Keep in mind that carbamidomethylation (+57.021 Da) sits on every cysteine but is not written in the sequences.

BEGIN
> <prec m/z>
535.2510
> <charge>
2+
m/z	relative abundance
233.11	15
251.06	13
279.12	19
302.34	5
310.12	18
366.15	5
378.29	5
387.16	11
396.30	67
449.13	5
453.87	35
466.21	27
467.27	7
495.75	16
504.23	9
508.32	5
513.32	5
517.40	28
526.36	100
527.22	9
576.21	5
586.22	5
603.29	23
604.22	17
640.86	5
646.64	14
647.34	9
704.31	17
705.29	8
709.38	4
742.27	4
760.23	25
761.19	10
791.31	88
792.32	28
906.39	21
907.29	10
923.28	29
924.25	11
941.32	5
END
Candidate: YDSTHGVYK - firm
PTMs: none | Error: -0.2 ppm | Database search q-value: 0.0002 | Protein match: Glyceraldehyde-3-phosphate dehydrogenase (KP509_08G060200, A0A8T2U630) | Protein positions: 140-148 | Protein's organism: Ceratopteris richardii | Neutral mass: 1068.487 Da
Matched peaks:
ion	m/z
precursor-H2O++	526.36
y(7)	791.31
y(7)++	396.30
y(8)++	453.87
b(8)	923.28
y(7) iso1	792.32
y(4)	466.21
b(7)	760.23
y(5)	603.29
y(8)	906.39
b(2)	279.12
y(2)	310.12
b(5)	604.22
y(6)	704.31
a(2)	251.06
y(7)-H2O++	387.16
b(8) iso1	924.25
b(7) iso1	761.19
y(8) iso1	907.29
y(6) iso1	705.29
b(3)	366.15
a(5)	576.21
y(5)++	302.34
b(7)-H2O	742.27

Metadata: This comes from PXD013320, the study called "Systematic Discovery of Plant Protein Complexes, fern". Organism(s): Ceratopteris richardii. Sample details: run type: fraction series; material: frond extract; extract: native extract, size exclusion chromatography. Digest: trypsin. What were the spectra measured on? Orbitrap Fusion. The fragment scans are low resolution (about ±0.5 m/z).